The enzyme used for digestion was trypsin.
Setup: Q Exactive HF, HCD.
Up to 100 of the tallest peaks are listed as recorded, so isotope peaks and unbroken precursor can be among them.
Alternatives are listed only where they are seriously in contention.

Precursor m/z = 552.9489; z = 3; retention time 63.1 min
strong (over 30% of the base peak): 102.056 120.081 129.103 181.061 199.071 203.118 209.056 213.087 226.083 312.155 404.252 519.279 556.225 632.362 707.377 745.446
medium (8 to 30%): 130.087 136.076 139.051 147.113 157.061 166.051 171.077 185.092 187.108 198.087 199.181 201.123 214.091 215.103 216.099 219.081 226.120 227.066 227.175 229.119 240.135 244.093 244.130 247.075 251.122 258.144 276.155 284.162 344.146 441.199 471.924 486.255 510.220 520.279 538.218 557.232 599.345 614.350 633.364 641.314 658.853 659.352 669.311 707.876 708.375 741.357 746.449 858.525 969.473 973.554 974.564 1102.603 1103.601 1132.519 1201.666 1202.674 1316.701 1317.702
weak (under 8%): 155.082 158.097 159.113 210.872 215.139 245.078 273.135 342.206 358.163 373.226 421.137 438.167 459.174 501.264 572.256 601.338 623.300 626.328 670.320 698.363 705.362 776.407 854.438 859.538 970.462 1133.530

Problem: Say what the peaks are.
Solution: 102.06 [a1]; 129.10 [y1-18]; 130.09 [y1-17]; 147.11 [y1]; 185.09 [internal PD-28]; 187.11 [internal DV-28]; 199.18 [internal IL-28]; 201.12 [internal VE-28]; 213.09 [internal PD]; 214.09 [internal PD M+1]; 215.10 [internal DV]; 216.10 [a2]; 226.08 [b2-18]; 227.07 [b2-17]; 227.18 [internal IL]; 229.12 [internal VE]; 244.09 [b2]; 244.13 [internal DK]; 245.08 [internal ED]; 258.14 [y2-18]; 276.16 [y2]; 312.16 [internal PDV]; 342.21 [internal DIL]; 344.15 [internal DVE]; 358.16 [internal EDI]; 373.23 [y6(2+)]; 404.25 [y3]; 438.17 [b4-18]; 441.20 [internal PDVE]; 459.17 [internal DVED]; 471.92 [y12(3+)]; 486.26 [internal LDKE]; 501.26 [y4-18]; 519.28 [y4]; 520.28 [y4 M+1]; 538.22 [b5-17]; 556.23 [internal PDVED]; 557.23 [internal PDVED M+1]; 601.34 [y10(2+)]; 614.35 [y5-18]; 632.36 [y5]; 633.36 [y5 M+1]; 658.85 [y11(2+)]; 659.35 [y11(2+) M+1]; 669.31 [internal PDVEDI]; 670.32 [internal PDVEDI M+1]; 698.36 [y12-18(2+)]; 707.38 [y12(2+)]; 707.88 [y12(2+) M+1]; 708.38 [y12(2+) M+2]; 745.45 [y6]; 746.45 [y6 M+1]; 858.53 [y7]; 973.55 [y8]; 974.56 [y8 M+1]; 1102.60 [y9]; 1103.60 [y9 M+1]; 1201.67 [y10]; 1202.67 [y10 M+1]; 1316.70 [y11]; 1317.70 [y11 M+1]

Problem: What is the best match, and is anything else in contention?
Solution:
1. ENPDVEDILLDKEK (99%)